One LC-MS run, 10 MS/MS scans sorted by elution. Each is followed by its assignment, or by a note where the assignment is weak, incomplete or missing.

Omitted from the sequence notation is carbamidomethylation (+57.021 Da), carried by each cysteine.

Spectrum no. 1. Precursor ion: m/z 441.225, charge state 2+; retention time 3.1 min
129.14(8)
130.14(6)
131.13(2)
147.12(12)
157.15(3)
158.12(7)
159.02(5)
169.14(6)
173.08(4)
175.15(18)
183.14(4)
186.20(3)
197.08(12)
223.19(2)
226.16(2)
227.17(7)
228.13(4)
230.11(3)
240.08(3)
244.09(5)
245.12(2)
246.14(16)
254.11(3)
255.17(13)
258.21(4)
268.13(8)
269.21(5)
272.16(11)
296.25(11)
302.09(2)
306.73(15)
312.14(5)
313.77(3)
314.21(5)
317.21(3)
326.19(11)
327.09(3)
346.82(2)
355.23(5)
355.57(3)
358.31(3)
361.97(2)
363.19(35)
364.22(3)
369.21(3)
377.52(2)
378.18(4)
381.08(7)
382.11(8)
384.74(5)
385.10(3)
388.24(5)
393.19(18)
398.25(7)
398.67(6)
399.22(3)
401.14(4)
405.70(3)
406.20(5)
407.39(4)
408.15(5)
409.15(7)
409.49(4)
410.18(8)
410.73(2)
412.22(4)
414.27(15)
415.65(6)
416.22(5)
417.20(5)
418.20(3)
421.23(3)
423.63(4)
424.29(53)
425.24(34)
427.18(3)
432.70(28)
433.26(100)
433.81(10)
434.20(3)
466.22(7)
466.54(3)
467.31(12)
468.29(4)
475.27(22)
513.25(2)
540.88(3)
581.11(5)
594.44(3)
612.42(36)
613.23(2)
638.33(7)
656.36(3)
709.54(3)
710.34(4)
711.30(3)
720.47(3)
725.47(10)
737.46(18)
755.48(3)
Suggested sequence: TAENPPPR (0.60)
Annotated peaks: {"173.08": "b2", "175.15": "y1", "255.17": "y2-NH3", "272.16": "y2", "302.09": "b3", "369.21": "y3", "416.22": "b4", "513.25": "b5"}

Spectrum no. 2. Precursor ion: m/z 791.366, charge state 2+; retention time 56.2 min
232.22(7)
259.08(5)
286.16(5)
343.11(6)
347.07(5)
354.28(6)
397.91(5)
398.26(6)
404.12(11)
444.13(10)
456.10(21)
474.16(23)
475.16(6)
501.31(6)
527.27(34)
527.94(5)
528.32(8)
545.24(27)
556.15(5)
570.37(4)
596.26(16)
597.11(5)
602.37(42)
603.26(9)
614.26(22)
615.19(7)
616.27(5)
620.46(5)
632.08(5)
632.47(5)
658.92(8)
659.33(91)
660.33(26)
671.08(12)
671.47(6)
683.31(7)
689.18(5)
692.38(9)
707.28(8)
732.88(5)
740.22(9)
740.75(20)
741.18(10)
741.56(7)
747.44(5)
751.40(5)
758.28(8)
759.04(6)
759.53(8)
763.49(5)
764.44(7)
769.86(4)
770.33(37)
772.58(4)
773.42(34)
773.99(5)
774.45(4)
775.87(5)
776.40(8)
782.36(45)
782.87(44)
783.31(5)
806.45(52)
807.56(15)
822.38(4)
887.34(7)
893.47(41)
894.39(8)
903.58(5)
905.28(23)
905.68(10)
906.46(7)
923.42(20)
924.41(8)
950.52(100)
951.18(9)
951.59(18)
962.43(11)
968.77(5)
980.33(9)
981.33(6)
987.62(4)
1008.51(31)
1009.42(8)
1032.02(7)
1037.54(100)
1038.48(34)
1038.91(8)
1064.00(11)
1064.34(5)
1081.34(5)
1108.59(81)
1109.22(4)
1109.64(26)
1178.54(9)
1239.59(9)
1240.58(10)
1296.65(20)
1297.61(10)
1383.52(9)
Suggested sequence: TPSGMASGSFGPTTAGR (0.99)
Calculated monoisotopic mass: 1580.7253 Da | Matched intensity: 61%
Annotated peaks: {"232.22": "y2", "343.11": "b4", "404.12": "y4 or y8^2+", "474.16": "b5", "475.16": "b5 isotope", "527.27": "b6-H2O", "545.24": "b6", "602.37": "y6", "603.26": "y6 isotope", "614.26": "b7-H2O", "615.19": "b7-H2O isotope", "620.46": "y13^2+", "659.33": "y7", "660.33": "y7 isotope", "689.18": "b8", "692.38": "y15^2+", "741.18": "y16^2+", "758.28": "b9-H2O", "776.40": "b9", "782.36": "precursor-H2O^2+", "806.45": "y8", "807.56": "y8 isotope", "893.47": "y9", "894.39": "y9 isotope", "923.42": "b10", "924.41": "b10 isotope", "950.52": "y10", "962.43": "b11-H2O", "980.33": "b11", "981.33": "b11 isotope", "1037.54": "y11", "1038.48": "y11 isotope", "1108.59": "y12", "1178.54": "b13", "1239.59": "y13", "1296.65": "y14", "1297.61": "y14 isotope", "1383.52": "y15"}

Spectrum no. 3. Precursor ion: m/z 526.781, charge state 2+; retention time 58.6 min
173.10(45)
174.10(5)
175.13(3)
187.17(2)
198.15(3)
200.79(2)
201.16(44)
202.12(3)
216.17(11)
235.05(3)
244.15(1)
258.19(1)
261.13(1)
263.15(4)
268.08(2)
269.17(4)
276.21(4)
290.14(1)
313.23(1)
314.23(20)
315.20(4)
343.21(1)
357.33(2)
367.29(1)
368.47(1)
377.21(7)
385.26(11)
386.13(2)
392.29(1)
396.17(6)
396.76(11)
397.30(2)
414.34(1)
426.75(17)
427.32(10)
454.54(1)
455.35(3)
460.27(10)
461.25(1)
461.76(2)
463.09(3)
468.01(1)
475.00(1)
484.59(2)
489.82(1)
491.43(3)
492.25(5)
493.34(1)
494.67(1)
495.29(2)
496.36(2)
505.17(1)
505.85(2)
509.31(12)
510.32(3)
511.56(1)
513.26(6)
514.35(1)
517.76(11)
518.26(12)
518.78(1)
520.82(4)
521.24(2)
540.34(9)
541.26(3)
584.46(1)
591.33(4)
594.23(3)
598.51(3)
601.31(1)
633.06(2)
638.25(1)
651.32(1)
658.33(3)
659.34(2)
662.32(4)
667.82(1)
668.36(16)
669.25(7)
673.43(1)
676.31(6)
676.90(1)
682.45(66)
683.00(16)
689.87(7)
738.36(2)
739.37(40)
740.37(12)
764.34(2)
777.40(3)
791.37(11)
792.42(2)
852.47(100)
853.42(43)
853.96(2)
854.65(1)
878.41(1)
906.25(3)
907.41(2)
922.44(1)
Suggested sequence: SILAQYTEK (0.99)
Calculated monoisotopic mass: 1051.5550 Da | Matched intensity: 57%
Annotated peaks: {"173.10": "a2", "201.16": "b2", "276.21": "y2", "314.23": "b3", "377.21": "y3", "385.26": "b4", "386.13": "b4 isotope", "426.75": "y7^2+", "513.26": "b5", "514.35": "b5 isotope", "517.76": "precursor-H2O^2+", "540.34": "y4", "541.26": "y4 isotope", "658.33": "b6-H2O", "668.36": "y5", "669.25": "y5 isotope", "676.31": "b6", "739.37": "y6", "740.37": "y6 isotope", "777.40": "b7", "852.47": "y7", "853.42": "y7 isotope"}

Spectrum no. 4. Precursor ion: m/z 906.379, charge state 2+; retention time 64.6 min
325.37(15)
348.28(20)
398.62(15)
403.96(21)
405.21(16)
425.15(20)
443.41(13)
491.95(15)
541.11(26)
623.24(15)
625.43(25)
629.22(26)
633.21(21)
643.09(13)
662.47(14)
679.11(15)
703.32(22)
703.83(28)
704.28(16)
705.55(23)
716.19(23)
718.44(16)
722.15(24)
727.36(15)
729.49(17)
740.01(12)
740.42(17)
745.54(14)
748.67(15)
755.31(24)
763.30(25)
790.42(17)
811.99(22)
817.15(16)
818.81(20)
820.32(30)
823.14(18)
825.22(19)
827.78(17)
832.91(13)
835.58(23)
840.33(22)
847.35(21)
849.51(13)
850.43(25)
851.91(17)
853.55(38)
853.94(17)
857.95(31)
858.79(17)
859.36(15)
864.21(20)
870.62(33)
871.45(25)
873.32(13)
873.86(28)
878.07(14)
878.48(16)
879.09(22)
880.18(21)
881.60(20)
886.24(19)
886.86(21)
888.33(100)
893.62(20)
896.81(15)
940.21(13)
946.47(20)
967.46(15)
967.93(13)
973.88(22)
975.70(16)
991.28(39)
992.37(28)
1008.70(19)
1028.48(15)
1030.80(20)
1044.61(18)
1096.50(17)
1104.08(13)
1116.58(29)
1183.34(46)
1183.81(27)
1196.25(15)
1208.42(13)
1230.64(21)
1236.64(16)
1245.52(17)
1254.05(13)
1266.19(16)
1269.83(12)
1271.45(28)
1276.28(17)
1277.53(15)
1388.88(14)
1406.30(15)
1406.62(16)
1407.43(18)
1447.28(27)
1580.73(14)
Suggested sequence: DAEEAISEM(+15.99)DGTSLDGR (0.90)
Calculated monoisotopic mass: 1810.7527 Da | Matched intensity: 8%
Annotated peaks: {"629.22": "b6", "716.19": "b7", "820.32": "y8", "967.46": "y9", "1096.50": "y10", "1183.34": "y11", "1580.73": "b15"}

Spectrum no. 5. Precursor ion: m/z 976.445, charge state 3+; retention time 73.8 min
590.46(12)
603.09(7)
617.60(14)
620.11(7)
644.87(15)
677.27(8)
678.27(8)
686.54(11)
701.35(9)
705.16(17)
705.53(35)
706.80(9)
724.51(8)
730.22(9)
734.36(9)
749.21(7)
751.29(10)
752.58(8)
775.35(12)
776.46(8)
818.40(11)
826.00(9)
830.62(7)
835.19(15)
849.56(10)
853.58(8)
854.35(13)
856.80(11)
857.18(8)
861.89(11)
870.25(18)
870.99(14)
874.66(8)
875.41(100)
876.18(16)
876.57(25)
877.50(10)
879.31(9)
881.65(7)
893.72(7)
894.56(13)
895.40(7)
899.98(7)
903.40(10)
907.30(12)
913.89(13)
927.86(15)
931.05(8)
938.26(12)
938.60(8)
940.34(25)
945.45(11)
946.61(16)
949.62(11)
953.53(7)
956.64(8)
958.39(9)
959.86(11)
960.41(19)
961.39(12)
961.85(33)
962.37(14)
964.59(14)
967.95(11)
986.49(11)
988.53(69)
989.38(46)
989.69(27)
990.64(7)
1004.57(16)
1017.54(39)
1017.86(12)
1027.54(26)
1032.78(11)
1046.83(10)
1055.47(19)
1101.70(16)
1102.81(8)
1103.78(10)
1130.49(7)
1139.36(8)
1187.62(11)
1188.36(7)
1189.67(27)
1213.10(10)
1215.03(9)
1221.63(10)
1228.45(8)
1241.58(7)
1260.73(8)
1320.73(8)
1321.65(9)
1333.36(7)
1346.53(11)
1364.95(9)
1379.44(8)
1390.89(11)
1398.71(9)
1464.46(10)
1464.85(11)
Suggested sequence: ARGEAM(+15.99)QAASDASDSGM(+15.99)ASIIGLDAETAAK (0.90)
Calculated monoisotopic mass: 2926.3284 Da | Matched intensity: 22%
Annotated peaks: {"590.46": "y6", "705.53": "y7", "818.40": "y8", "875.41": "y9", "913.89": "b19^2+", "988.53": "y10", "1055.47": "b22^2+", "1101.70": "y11", "1102.81": "y11 isotope", "1241.58": "y13-H2O", "1464.46": "b15"}

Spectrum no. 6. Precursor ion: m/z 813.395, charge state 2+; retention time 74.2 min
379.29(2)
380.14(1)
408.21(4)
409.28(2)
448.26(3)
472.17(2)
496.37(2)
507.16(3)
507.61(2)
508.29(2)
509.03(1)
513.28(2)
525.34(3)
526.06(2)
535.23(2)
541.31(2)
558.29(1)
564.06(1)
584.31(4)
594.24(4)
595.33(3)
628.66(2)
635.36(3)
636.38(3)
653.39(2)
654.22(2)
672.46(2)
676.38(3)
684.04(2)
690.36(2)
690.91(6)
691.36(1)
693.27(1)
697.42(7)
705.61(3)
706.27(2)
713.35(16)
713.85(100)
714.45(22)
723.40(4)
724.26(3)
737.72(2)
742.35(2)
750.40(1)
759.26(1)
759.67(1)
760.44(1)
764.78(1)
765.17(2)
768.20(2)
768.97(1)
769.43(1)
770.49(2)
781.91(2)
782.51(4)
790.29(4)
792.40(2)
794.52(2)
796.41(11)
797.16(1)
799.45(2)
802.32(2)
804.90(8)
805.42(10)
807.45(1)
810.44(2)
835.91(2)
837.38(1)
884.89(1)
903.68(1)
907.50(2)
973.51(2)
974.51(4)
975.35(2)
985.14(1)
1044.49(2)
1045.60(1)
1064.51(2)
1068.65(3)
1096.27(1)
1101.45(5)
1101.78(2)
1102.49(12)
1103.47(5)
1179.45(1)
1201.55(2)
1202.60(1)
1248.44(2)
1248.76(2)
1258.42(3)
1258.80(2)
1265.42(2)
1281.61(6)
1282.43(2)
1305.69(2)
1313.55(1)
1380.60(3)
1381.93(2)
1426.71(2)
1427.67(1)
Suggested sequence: SIPAGVGAYSESQGFR (0.90)
Calculated monoisotopic mass: 1624.7845 Da | Matched intensity: 15%
Annotated peaks: {"379.29": "y3", "408.21": "b5-H2O", "409.28": "b5-H2O isotope", "525.34": "b6", "594.24": "y5", "635.36": "b8-H2O", "713.35": "y14^2+", "723.40": "y6", "810.44": "y7", "973.51": "y8", "1102.49": "b12-NH3", "1103.47": "b12-NH3 isotope"}

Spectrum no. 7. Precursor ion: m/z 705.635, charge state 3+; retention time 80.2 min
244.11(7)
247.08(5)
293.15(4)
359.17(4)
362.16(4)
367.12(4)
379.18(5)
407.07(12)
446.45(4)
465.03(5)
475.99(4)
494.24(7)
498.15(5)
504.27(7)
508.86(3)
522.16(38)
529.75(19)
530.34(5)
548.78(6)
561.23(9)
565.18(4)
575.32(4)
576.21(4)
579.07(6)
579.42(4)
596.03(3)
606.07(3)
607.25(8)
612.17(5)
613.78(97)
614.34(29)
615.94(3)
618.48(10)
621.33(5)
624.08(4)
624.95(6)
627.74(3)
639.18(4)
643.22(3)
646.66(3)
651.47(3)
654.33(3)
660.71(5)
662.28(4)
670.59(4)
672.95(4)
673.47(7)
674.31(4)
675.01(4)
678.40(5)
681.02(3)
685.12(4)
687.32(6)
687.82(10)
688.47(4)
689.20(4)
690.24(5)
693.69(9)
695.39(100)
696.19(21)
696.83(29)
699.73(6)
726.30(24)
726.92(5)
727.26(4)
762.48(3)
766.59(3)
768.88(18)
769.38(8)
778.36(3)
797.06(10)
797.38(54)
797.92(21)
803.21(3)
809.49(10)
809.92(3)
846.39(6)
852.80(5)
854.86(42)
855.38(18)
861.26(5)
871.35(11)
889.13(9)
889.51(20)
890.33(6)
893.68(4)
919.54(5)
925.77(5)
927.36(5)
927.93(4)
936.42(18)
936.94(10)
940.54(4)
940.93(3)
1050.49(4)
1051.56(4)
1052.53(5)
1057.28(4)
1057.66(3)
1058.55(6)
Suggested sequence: GGEYDGFYPAPGEGHFVCR (0.90)
Calculated monoisotopic mass: 2113.8952 Da | Matched intensity: 47%
Annotated peaks: {"244.11": "b3", "407.07": "b4", "522.16": "b5", "561.23": "b6-H2O", "613.78": "y11^2+", "695.39": "y12^2+", "726.30": "b7", "768.88": "y13^2+", "797.38": "y14^2+", "854.86": "y15^2+", "871.35": "b8-H2O", "889.51": "b8", "890.33": "b8 isotope", "936.42": "y16^2+", "1058.55": "y9"}

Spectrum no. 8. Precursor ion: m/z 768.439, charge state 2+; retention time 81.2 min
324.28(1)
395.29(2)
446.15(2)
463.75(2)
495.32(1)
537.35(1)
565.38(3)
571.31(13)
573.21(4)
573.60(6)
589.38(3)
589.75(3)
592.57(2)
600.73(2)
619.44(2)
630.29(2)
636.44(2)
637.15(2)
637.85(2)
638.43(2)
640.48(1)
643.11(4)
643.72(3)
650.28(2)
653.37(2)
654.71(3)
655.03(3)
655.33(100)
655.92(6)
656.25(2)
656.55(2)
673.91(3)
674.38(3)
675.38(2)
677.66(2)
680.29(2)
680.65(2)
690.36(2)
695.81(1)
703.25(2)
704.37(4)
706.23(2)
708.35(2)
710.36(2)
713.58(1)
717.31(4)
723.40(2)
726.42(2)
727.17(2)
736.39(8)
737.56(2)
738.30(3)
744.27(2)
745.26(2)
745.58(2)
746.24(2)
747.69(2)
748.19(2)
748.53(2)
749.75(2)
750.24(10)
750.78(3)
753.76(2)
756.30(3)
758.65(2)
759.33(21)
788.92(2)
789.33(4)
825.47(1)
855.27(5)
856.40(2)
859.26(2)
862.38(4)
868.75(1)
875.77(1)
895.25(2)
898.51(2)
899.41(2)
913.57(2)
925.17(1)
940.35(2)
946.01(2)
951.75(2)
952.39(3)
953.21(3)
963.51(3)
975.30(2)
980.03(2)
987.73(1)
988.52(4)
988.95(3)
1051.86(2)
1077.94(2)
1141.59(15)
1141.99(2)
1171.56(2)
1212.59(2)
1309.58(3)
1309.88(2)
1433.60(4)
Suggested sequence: LIPAPGELATPVTTR (0.99)
Calculated monoisotopic mass: 1534.8719 Da | Matched intensity: 46%
Annotated peaks: {"395.29": "b4", "571.31": "y11^2+", "573.21": "y5", "655.33": "y13^2+", "674.38": "y6", "675.38": "y6 isotope", "745.26": "y7", "759.33": "precursor-H2O^2+", "862.38": "b9", "963.51": "b10", "1141.59": "y11", "1212.59": "y12", "1309.58": "y13"}

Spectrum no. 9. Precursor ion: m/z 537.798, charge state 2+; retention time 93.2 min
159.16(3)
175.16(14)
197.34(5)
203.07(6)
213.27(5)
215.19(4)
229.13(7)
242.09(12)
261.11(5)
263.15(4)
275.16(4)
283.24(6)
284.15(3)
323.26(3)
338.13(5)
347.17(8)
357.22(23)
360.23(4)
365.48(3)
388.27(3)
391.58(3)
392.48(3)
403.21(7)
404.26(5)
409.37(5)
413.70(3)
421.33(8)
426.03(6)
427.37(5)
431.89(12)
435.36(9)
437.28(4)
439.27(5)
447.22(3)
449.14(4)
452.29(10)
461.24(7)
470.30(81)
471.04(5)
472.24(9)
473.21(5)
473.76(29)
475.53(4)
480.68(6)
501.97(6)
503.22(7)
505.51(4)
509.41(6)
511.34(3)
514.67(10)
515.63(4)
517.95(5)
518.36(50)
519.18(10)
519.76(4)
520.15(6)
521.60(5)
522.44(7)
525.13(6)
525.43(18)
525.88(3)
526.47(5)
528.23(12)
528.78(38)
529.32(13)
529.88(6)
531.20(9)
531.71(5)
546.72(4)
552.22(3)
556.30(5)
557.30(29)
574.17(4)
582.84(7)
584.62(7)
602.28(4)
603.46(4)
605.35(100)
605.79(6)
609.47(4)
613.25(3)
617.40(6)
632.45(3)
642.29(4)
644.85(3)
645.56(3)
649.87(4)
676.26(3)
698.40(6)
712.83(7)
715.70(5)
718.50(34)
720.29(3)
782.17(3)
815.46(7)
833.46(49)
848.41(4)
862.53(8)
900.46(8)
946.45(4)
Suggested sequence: GALDLSPFVR (0.99)
Calculated monoisotopic mass: 1073.5869 Da | Matched intensity: 53%
Annotated peaks: {"175.16": "y1", "242.09": "b3", "357.22": "b4", "421.33": "y3", "452.29": "b5-H2O", "470.30": "b5", "473.76": "y8^2+", "518.36": "y4", "519.18": "y4 isotope", "528.78": "precursor-H2O^2+", "557.30": "b6", "605.35": "y5", "718.50": "y6", "815.46": "y7-H2O", "833.46": "y7", "900.46": "b9"}

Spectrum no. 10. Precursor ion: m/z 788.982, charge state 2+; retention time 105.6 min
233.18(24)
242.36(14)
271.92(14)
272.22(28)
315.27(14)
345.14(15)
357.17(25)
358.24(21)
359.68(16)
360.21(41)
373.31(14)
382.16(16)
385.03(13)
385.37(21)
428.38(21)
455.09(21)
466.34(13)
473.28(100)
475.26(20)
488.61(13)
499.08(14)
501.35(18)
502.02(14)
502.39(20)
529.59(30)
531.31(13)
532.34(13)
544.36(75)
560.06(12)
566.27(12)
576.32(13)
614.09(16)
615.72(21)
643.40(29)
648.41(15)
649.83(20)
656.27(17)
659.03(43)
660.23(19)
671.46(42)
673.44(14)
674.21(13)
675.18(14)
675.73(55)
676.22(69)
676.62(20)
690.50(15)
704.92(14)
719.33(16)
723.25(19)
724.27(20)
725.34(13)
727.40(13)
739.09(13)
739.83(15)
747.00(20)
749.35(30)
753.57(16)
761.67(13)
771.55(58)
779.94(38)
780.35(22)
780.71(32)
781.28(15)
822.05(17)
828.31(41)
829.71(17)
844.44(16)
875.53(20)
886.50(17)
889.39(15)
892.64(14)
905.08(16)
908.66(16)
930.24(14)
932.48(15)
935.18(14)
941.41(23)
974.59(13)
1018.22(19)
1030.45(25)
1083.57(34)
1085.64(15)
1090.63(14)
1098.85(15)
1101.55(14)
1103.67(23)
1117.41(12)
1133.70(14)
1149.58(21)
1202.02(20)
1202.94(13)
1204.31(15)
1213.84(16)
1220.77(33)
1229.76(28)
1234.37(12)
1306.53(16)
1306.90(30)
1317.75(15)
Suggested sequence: LLPGIAALDAITAPLK (0.98)
Calculated monoisotopic mass: 1575.9600 Da | Matched intensity: 17%
Annotated peaks: {"357.17": "y3", "428.38": "y4", "466.34": "a5", "676.22": "y14^2+", "749.35": "b8", "779.94": "precursor-H2O^2+", "828.31": "y8", "941.41": "y9", "1083.57": "y11", "1149.58": "b12", "1220.77": "b13", "1317.75": "b14"}

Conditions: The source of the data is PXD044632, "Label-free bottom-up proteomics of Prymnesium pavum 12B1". The sample was taken from Prymnesium parvum. Conditions of this sample: strain: 12B1; material: lyophilized cell pellet; extract: tryptic peptides (urea/SDS lysate). Proteolysis was carried out with trypsin. Instrument = Orbitrap Fusion; fragmentation = CID. Low-resolution MS/MS; allow 0.5 m/z on fragment masses.